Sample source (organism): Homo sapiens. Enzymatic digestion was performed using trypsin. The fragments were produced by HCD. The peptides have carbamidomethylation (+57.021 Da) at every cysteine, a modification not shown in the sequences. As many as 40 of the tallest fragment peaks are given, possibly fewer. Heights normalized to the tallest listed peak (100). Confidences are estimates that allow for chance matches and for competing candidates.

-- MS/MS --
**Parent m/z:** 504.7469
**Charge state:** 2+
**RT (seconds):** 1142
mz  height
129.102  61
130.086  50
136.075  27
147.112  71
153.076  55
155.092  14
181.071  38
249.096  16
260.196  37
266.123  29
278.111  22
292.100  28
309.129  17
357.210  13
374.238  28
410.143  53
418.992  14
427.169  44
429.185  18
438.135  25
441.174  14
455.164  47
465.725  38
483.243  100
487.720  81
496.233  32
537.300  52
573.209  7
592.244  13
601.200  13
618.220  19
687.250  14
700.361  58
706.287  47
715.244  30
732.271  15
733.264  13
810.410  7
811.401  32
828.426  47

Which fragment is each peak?
y1 147.112 | y2 260.196 | y3 374.238 | y4 537.300 | y5 700.361 | y6 828.426 | b1 181.071 | b2 309.129 | y1-H2O 129.102 | y1-NH3 130.086 | y3-NH3 357.210 | y6-NH3 811.401 | b2-NH3 292.100 | b3-NH3 455.164 | b5-NH3 732.271 | a1 153.076 | precursor-NH3 2+ 496.233 | int. YN 278.111 | int. YYN 441.174 | immonium Y 136.075

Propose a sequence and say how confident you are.
(+43.01)-HQYYNLK (0.99)

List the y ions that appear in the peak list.
y1, y2, y3, y4, y5 and y6.

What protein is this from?
General transcription factor IIF subunit 2 (GTF2F2, P13984), residues 194 to 200.